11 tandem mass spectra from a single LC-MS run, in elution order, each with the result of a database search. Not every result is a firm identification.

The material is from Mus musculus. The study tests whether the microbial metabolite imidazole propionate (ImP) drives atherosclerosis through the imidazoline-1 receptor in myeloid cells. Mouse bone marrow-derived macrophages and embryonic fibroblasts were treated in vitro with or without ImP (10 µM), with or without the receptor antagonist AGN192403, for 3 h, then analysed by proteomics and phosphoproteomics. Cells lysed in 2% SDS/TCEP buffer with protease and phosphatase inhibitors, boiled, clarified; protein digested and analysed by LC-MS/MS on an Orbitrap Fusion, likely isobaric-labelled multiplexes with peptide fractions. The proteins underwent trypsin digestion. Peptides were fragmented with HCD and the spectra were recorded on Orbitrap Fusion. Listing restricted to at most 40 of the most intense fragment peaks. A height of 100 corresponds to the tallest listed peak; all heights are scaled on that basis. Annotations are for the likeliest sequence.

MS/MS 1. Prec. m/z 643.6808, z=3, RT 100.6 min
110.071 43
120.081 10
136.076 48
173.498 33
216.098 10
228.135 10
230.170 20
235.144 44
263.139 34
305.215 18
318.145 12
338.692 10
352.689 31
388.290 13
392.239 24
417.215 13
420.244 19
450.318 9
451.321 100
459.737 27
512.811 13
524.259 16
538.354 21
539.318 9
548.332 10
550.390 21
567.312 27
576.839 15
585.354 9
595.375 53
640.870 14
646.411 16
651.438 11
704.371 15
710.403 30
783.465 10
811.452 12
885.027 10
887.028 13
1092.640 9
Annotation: {"451.32": "y1 +K(+304.21)", "538.35": "y2 +S", "595.38": "y3 +G", "710.40": "y4 +D", "811.45": "y5 +T", "263.14": "b2 +VY", "417.22": "b4-H2O", "235.14": "a2", "216.10": "int(TN)", "228.14": "int(LN)", "136.08": "immonium Y", "305.22": "tag ion"}
Possible sequences: {"VYATILNAGTNTDGSK(+304.21)": "highly likely, 90%"}
Mods: a TMTpro tag on K16 | Share of listed intensity explained: 46% | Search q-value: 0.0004 | Protein's organism: Mus musculus

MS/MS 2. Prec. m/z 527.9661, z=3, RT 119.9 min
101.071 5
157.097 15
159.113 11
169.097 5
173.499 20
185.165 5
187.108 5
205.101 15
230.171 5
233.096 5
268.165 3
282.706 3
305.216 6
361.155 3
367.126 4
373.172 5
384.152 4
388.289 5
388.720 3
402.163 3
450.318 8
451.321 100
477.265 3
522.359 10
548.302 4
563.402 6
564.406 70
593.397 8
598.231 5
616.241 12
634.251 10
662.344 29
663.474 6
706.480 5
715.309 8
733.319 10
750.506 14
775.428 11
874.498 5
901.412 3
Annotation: {"451.32": "y1 +K(+304.21)", "564.41": "y2 +L", "282.71": "y2++", "663.47": "y3 +V", "750.51": "y4 +S", "233.10": "b2 +TM", "361.16": "b3 +Q", "634.25": "b6 +GSE", "733.32": "b7 +V", "616.24": "b6-H2O", "715.31": "b7-H2O", "901.41": "b9-H2O", "205.10": "a2", "159.11": "int(VS-CO)", "169.10": "int(VS-H2O)", "187.11": "int(VS)", "373.17": "int(GSEV)", "402.16": "int(QGSE)", "101.07": "immonium Q", "305.22": "tag ion"}
Possible sequences: {"TMQGSEVVSVLK(+304.21)": "almost certain, 99%"}
Mods: a TMTpro tag on K12 | Share of listed intensity explained: 66% | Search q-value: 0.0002 | Protein's organism: Mus musculus

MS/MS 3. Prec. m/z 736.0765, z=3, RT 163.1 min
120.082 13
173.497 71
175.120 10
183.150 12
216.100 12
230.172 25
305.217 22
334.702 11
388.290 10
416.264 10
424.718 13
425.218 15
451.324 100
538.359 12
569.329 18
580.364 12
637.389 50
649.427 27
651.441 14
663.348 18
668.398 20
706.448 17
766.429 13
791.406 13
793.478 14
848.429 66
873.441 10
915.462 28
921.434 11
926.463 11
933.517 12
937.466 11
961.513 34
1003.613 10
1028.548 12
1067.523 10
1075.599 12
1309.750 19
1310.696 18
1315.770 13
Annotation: {"451.32": "y1 +K(+304.21)", "649.43": "y3 +PT", "706.45": "y4 +G", "793.48": "y5 +S", "1003.61": "y7 +PL", "569.33": "b2 +(+304.21)-TY", "668.40": "b3 +V", "915.46": "b5 +SC(+57.02)", "1028.55": "b6 +L", "305.22": "tag ion"}
Possible sequences: {"(+304.21)-TYVSC(+57.02)LSSPLSGPTK(+304.21) isolated at M+1": "almost certain, 99%"}
Mods: a TMTpro tag on the N-terminus, carbamidomethylation on C5 and a TMTpro tag on K15 | Share of listed intensity explained: 32% | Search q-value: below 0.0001 | Protein's organism: Mus musculus

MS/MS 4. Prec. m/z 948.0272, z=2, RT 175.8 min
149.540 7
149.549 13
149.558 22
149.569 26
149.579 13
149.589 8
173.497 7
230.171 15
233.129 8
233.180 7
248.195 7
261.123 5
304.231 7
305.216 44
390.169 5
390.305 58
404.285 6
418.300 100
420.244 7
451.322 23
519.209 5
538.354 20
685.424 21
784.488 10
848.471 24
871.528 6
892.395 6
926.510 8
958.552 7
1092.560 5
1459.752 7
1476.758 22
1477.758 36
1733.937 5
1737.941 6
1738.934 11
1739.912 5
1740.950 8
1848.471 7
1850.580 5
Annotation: {"451.32": "y1 +K(+304.21)", "538.35": "y2 +S", "685.42": "y3 +F", "784.49": "y4 +V", "871.53": "y5 +S", "958.55": "y6 +S", "1476.76": "y10", "418.30": "b1 +(+304.21)-I", "1092.56": "b7-H2O", "390.31": "a1", "233.13": "int(PY-CO)", "261.12": "int(PY)", "390.17": "int(PYE)", "519.21": "int(PYEE)", "305.22": "tag ion", "1477.76": "y10 13C"}
Possible sequences: {"(+304.21)-IPYEESSVFSK(+304.21) isolated at M+1": "almost certain, 99%"}
Mods: a TMTpro tag on the N-terminus and a TMTpro tag on K11 | Share of listed intensity explained: 61% | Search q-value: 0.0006 | Protein's organism: Mus musculus

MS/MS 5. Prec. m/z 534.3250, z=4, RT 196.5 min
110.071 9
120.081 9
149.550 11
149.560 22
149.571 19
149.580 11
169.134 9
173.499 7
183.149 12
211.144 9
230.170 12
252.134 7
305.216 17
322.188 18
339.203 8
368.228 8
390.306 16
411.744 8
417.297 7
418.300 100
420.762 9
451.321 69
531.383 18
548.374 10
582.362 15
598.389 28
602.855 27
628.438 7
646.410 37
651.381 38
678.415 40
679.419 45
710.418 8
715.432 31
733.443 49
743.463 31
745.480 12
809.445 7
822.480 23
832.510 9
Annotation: {"451.32": "y1 +K(+304.21)", "598.39": "y2 +F", "368.23": "y3++ +H", "822.48": "y4 +S", "411.74": "y4++", "602.86": "y8++", "651.38": "y9++ +P", "418.30": "b1 +(+304.21)-L", "531.38": "b2 +L", "646.41": "b3 +D", "733.44": "b4 +S", "832.51": "b5 +V", "715.43": "b4-H2O", "390.31": "a1", "110.07": "immonium H", "120.08": "immonium F", "305.22": "tag ion"}
Possible sequences: {"(+304.21)-LLDSVPPTAISHFK(+304.21) isolated at M+1": "highly likely, 90%"}
Mods: a TMTpro tag on the N-terminus and a TMTpro tag on K14 | Share of listed intensity explained: 60% | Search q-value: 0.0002 | Protein's organism: Mus musculus

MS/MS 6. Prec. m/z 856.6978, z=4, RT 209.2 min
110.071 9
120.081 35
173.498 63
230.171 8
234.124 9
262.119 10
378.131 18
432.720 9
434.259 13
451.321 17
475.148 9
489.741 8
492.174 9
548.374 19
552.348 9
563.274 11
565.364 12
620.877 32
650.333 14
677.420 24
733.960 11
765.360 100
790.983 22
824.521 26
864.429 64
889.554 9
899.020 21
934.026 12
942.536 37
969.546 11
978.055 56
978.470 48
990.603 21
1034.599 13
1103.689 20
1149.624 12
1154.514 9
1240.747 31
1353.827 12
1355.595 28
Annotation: {"451.32": "y1 +K(+304.21)", "548.37": "y2 +P", "889.55": "y5 +ANR", "990.60": "y6 +T", "1103.69": "y7 +L", "552.35": "y7++", "1240.75": "y8 +H", "620.88": "y8++", "1353.83": "y9 +L", "677.42": "y9++", "733.96": "y10++ +L", "790.98": "y11++ +N", "899.02": "y13++ +SE", "942.54": "y14++ +S", "978.06": "y15++ +A", "1034.60": "y16++ +I", "1149.62": "y18++ +DD", "434.26": "b1 +(+304.21)-E", "650.33": "b3 +TD", "765.36": "b4 +D", "864.43": "b5 +V", "978.47": "b6 +N", "1355.60": "b9 +FDD", "934.03": "y14-NH3++", "969.55": "y15-NH3++", "234.12": "int(NF-CO)", "262.12": "int(NF)", "378.13": "int(FDD)", "492.17": "int(NFDD)", "110.07": "immonium H", "120.08": "immonium F"}
Possible sequences: {"(+304.21)-ETDDVNFDDIASSENLLHLTANRPK(+304.21) isolated at M+1": "almost certain, 99%"}
Mods: a TMTpro tag on the N-terminus and a TMTpro tag on K25 | Share of listed intensity explained: 83% | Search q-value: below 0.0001 | Protein's organism: Mus musculus

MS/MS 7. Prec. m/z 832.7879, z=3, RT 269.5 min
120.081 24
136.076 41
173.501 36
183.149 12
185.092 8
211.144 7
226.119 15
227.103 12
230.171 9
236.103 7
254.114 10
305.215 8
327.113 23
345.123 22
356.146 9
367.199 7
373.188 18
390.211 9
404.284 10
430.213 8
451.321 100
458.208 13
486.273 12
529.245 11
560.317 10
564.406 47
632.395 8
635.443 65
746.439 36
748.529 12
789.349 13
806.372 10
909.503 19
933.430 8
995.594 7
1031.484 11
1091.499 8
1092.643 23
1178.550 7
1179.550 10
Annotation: {"451.32": "y1 +K(+304.21)", "564.41": "y2 +I", "635.44": "y3 +A", "748.53": "y4 +I", "995.59": "y6 +SC(+57.02)", "1092.64": "y7 +P", "806.37": "b8", "1031.48": "b10 +PQ", "1178.55": "b11 +F", "789.35": "b8-NH3", "183.15": "int(IP-CO)", "185.09": "int(PS)", "211.14": "int(IP)", "226.12": "int(PQ)", "227.10": "int(EP)", "327.11": "int(PSC(+57.02)-H2O)", "345.12": "int(PSC(+57.02))", "373.19": "int(PQF)", "458.21": "int(IPSC(+57.02))", "486.27": "int(PQFI)", "529.25": "int(PSC(+57.02)IA)", "120.08": "immonium F", "136.08": "immonium Y", "305.22": "tag ion", "1179.55": "b11 13C"}
Possible sequences: {"LGYAGNTEPQFIIPSC(+57.02)IAIK(+304.21)": "highly likely, 90%"}
Mods: carbamidomethylation on C16 and a TMTpro tag on K20 | Share of listed intensity explained: 73% | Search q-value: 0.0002 | Protein's organism: Mus musculus

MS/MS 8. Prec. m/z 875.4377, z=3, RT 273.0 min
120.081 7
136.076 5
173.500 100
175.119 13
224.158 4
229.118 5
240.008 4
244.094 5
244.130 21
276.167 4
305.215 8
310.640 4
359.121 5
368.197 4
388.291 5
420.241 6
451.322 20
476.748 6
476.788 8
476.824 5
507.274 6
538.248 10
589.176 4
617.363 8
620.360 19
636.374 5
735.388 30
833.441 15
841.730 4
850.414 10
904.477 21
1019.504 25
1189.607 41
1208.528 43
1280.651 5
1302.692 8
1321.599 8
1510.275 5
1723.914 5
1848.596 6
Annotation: {"175.12": "y1 +R", "276.17": "y2 +T", "617.36": "y5 +VEL", "833.44": "y7 +SE", "904.48": "y8 +A", "1019.50": "y9 +D", "1189.61": "y11 +GL", "1302.69": "y12 +L", "420.24": "b1 +(+304.21)-D", "507.27": "b2 +S", "620.36": "b3 +L", "735.39": "b4 +D", "850.41": "b5 +D", "1208.53": "b8 +QDD", "229.12": "int(LD)", "244.09": "int(DQ)", "359.12": "int(DDQ)", "305.22": "tag ion"}
Possible sequences: {"(+304.21)-DSLDDQDDLLGLDASEVELTR isolated at M+1": "almost certain, 99%"}
Mods: a TMTpro tag on the N-terminus | Share of listed intensity explained: 53% | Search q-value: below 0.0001 | Protein's organism: Mus musculus

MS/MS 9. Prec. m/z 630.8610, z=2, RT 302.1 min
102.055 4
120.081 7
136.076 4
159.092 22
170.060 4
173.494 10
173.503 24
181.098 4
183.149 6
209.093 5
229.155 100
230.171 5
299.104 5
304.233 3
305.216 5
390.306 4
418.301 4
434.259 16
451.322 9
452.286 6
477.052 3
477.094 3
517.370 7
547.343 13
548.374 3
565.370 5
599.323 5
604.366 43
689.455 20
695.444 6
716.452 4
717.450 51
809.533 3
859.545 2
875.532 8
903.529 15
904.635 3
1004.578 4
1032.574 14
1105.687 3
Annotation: {"229.16": "y2 +PL", "434.26": "b1 +(+304.21)-E", "547.34": "b2 +L", "604.37": "b3 +G", "717.45": "b4 +I", "903.53": "b5 +W", "1032.57": "b6 +E", "689.46": "a4", "875.53": "a5", "1004.58": "a6", "102.06": "immonium E", "159.09": "immonium W", "305.22": "tag ion"}
Possible sequences: {"(+304.21)-ELGIWEPL": "almost certain, 98%"}
Mods: a TMTpro tag on the N-terminus | Share of listed intensity explained: 69% | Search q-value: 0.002 | Protein's organism: Mus musculus

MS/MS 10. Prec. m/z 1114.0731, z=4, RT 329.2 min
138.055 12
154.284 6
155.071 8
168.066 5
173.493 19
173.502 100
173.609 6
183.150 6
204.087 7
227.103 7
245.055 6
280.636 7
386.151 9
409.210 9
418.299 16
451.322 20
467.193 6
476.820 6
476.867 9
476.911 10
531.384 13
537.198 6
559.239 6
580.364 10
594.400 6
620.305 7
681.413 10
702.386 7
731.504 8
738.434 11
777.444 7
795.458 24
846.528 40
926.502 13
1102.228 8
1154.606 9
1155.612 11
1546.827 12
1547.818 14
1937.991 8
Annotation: {"451.32": "y1 +K(+304.21)", "580.36": "y2 +E", "681.41": "y3 +T", "738.43": "y4 +G", "795.46": "y5 +G", "926.50": "y6 +M", "1154.61": "y8 +VE", "418.30": "b1 +(+304.21)-I", "531.38": "b2 +I", "731.50": "b4 +SL", "846.53": "b5 +D", "1546.83": "b11", "777.44": "y5-H2O", "1155.61": "y8 13C", "1547.82": "b11 13C"}
Possible sequences: {"(+304.21)-IISLDPSDC(+57.02)LQPLSM(+15.99)QALPAQPESLC(+57.02)IVEMGGTEK(+304.21) isolated at M+1": "more likely than not, 75%"}

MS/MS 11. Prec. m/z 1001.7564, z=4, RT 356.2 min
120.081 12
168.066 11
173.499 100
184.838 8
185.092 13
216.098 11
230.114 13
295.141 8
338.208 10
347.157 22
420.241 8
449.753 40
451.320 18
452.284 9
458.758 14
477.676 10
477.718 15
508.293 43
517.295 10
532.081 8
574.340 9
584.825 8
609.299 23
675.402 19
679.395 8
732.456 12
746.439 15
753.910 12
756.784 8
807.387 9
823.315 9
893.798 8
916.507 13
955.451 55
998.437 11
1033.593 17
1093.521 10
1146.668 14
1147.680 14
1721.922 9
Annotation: {"347.16": "y4", "955.45": "y10", "675.40": "b4", "746.44": "b5 +A", "1033.59": "b8 +TSV", "1146.67": "b9 +L", "916.51": "b7-H2O", "609.30": "int(PPSQAQ)", "1147.68": "b9 13C"}
Possible sequences: {"(+304.21)-AEAVATSVLTQMADQSTEPALSQIVMAPPSQAQPSGS isolated at M+1": "about even, 60%"}